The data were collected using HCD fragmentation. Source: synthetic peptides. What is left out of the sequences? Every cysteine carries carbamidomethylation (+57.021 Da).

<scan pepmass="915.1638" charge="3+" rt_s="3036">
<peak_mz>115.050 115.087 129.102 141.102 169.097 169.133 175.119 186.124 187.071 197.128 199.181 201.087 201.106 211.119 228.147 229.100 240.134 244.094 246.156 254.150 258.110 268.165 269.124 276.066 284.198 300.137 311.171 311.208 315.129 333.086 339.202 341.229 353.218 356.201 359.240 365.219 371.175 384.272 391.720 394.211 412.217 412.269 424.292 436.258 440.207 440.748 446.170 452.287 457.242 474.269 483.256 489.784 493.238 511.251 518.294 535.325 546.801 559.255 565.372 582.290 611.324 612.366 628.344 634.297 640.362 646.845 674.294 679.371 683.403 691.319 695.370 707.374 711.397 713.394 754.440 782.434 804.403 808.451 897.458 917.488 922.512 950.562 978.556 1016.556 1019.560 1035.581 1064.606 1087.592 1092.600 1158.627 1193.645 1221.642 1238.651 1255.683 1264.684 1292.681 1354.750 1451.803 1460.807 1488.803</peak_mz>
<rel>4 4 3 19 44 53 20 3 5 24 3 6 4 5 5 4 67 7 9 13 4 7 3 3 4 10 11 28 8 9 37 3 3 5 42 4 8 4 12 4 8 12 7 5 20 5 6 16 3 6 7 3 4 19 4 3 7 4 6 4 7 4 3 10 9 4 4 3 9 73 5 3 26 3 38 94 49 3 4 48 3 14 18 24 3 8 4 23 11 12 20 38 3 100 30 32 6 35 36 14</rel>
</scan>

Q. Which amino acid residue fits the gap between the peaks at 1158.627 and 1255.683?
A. The gap comes to 97.056. The residue that fits is proline (P), residue mass 97.053.

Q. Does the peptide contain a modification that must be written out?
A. Negative.

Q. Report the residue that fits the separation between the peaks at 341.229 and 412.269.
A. With a residue mass of 71.037, alanine (A) matches the gap of 71.040.

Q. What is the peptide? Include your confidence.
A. ARLAPMAAPVGGEAPVPAAVLLGCDIAR
Est. probability: 99%

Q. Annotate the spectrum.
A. int GG 115.050; int AP-CO 141.102; int AP 169.097; int PV-CO 169.133; y(1) 175.119; int GE 187.071; int PV 197.128; int EA 201.087; int PM-CO 201.106; b(2)-NH3 211.119; b(2) 228.147; int PM 229.100; int AAP 240.134; int GGE 244.094; y(2) 246.156; int PVG 254.150; int GEA 258.110; int APV 268.165; int CD 276.066; int AVL 284.198; int APM 300.137; int PVGG 311.171; int GGEA 315.129; int GCD 333.086; int AAPV 339.202; b(3) 341.229; b(7)²⁺ 356.201; y(3) 359.240; int APVP 365.219; int APMA 371.175; a(4) 384.272; b(8)²⁺ 391.720; b(4) 412.269; int PVPAA 436.258; int LGCD 446.170; int PAAVL 452.287; y(4)-NH3 457.242; y(4) 474.269; b(10)²⁺ 489.784; int PVGGEA 511.251; b(11)²⁺ 518.294; int PVPAAV 535.325; b(12)²⁺ 546.801; int PAAVLL 565.372; b(13)²⁺ 611.324; a(6) 612.366; y(12)²⁺ 628.344; y(5) 634.297; b(6) 640.362; b(14)²⁺ 646.845; y(6)-NH3 674.294; a(7) 683.403; y(6) 691.319; b(15)²⁺ 695.370; b(7) 711.397; a(8) 754.440; b(8) 782.434; y(7) 804.403; y(8) 917.488; a(10) 950.562; b(10) 978.556; y(9) 1016.556; b(11) 1035.581; a(12) 1064.606; y(10) 1087.592; b(12) 1092.600; y(11) 1158.627; a(13) 1193.645; b(13) 1221.642; y(12)-NH3 1238.651; y(12) 1255.683; a(14) 1264.684; b(14) 1292.681; y(13) 1354.750; y(14) 1451.803; a(16) 1460.807; b(16) 1488.803

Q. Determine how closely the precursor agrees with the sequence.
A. Calculated m/z: 915.1630; error: +0.8 ppm.